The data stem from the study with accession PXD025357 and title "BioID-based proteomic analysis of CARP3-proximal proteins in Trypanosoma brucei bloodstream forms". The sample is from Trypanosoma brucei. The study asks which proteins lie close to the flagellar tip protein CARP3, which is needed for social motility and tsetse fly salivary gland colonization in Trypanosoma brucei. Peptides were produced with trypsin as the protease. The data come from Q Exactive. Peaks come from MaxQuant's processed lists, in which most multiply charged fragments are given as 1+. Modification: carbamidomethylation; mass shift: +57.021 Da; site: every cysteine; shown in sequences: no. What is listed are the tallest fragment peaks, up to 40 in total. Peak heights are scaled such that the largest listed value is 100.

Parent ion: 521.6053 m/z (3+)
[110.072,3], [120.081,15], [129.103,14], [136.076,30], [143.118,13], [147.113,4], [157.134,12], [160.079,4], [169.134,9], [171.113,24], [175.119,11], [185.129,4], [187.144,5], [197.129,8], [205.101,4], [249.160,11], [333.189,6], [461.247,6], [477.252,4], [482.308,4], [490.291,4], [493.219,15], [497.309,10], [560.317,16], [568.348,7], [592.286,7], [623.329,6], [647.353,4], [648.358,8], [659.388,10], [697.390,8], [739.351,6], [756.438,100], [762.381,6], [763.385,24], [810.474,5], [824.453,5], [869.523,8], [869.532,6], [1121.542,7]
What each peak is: y1 +R at 175.12, y3 +GT at 333.19, y4 +C at 493.22, y5 +V at 592.29, y6 +F at 739.35, y10 at 1121.54, b2 +AL at 185.13, b8 at 824.45, a2 at 157.13, immonium F at 120.08
Putative peptide: ALEKPGVEFVCGTR (prob. 0.99)
Modifications: only the fixed ones
Chemical formula: C68H111N19O21S
Monoisotopic mass: 1561.7923 Da
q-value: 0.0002
Protein match: Dolichol-phosphate mannosyltransferase subunit 1 (Tb10.70.2610, Q38BE0)
Protein positions: 113-126
Measured neutral mass: 1561.794 Da